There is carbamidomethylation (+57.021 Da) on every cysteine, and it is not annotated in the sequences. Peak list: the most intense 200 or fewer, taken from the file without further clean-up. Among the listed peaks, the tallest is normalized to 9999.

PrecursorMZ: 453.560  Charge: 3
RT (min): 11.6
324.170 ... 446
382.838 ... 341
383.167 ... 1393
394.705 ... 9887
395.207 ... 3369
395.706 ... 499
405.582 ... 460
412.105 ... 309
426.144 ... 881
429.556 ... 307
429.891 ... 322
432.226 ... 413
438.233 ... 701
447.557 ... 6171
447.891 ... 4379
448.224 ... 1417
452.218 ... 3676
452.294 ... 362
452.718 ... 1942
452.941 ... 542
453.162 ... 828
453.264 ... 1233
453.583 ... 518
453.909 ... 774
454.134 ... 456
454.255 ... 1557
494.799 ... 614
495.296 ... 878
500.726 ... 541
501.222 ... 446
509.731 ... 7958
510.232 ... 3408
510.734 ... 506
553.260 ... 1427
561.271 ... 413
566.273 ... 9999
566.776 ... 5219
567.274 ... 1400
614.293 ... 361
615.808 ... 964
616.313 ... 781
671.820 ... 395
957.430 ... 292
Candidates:
* QVLDDAREGAER | almost certain
Chemical formula: C54H91N19O22 | Theoretical neutral mass: 1357.6586 Da | Bond coverage: 5 of 11 | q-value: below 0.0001 | Protein match: histidine kinase (MXAN_0612, Q1DEP3) | Organism: Myxococcus xanthus
Assigned peaks: 394.71 = y7(2+) | 395.21 = y7(2+) isotope | 395.71 = y7(2+) 2nd isotope | 432.23 = y4 | 438.23 = b4-H2O | 447.56 = precursor-H2O(3+) | 447.89 = precursor-H2O(3+) isotope | 448.22 = precursor-H2O(3+) 2nd isotope | 500.73 = y9-H2O(2+) | 509.73 = y9(2+) | 510.23 = y9(2+) isotope | 510.73 = y9(2+) 2nd isotope | 553.26 = b5-H2O | 566.27 = y10(2+) | 566.78 = y10(2+) isotope | 567.27 = y10(2+) 2nd isotope | 615.81 = y11(2+) | 616.31 = y11(2+) isotope

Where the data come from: Source species: Myxococcus xanthus DK 1622. Recorded for this sample: strain: DK1622 background; material: cells. Enzyme: trypsin. MS/MS on Orbitrap Exploris 480, fragmentation by HCD.